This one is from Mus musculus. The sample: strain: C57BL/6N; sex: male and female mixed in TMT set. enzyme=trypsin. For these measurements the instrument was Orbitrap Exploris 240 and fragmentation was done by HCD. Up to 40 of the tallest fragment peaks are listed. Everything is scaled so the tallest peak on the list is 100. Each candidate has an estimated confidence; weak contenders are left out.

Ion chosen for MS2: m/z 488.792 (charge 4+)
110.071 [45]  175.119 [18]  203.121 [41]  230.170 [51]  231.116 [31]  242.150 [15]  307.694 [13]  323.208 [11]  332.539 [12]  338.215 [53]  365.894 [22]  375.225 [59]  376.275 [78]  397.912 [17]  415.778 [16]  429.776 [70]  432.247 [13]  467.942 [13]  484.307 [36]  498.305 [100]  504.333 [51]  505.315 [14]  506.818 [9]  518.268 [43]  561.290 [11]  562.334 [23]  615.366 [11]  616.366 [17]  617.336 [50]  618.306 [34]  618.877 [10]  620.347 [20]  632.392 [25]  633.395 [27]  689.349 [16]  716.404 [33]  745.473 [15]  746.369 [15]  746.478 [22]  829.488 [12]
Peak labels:
y(1): 175.12
y(5): 518.27
y(6): 617.34
y(7): 716.40
y(8): 829.49
b(4)²⁺: 429.78
b(5)²⁺: 498.31
b(5)³⁺: 332.54
b(6)²⁺: 562.33
b(6)³⁺: 375.23
b(7)²⁺: 618.88
internal QL: 242.15
imm H: 110.07
cleaved tag: 230.17
Potential peptides:
- [TMT6plex]-EAAK[TMT6plex]HQLVVGSQAR, probability 0.99
Modifications: a TMT 6/10/11-plex tag on the N-terminus and a TMT 6/10/11-plex tag on K4; Calculated monoisotopic mass: 1951.1369 Da; Cleavages seen: 7 of 13; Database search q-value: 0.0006; Protein match: Urocanate hydratase (Uroc1, Q8VC12); Protein positions: 497-510; Organism: Mus musculus; Observed mass: 1951.139 Da